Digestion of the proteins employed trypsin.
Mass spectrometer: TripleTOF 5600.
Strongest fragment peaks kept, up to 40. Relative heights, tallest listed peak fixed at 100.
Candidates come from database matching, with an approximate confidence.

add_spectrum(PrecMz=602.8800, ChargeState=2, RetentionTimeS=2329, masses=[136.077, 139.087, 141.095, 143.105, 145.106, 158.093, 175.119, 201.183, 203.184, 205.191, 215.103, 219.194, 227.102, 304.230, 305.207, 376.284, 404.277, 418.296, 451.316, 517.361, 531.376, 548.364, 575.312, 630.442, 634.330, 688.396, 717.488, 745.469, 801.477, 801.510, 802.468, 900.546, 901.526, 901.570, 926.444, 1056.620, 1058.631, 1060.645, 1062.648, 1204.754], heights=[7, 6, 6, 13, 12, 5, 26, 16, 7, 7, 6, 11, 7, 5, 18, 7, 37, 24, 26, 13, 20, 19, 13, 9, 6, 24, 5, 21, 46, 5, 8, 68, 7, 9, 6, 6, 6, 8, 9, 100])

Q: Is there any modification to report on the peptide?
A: Yes. To report: an iTRAQ 8-plex tag on the N-terminus.

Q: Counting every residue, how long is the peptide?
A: Its length is 8 residues.

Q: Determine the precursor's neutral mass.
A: 1203.745 Da, found by subtracting 1.00728 from the m/z and multiplying the difference by 2.

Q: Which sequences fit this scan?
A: [iTRAQ8plex]-VLLSALER (99%)

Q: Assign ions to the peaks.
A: y1 (175.119) | y5 (575.312) | y6 (688.396) | y7 (801.477) | b1 (404.277) | b2 (517.361) | b3 (630.442) | b4 (717.488) | y1-NH3 (158.093) | a1 (376.284) | parent (1204.754)

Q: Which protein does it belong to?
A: C-1-tetrahydrofolate synthase, cytoplasmic (MTHFD1, A0ABI8A560), residues 355 to 362.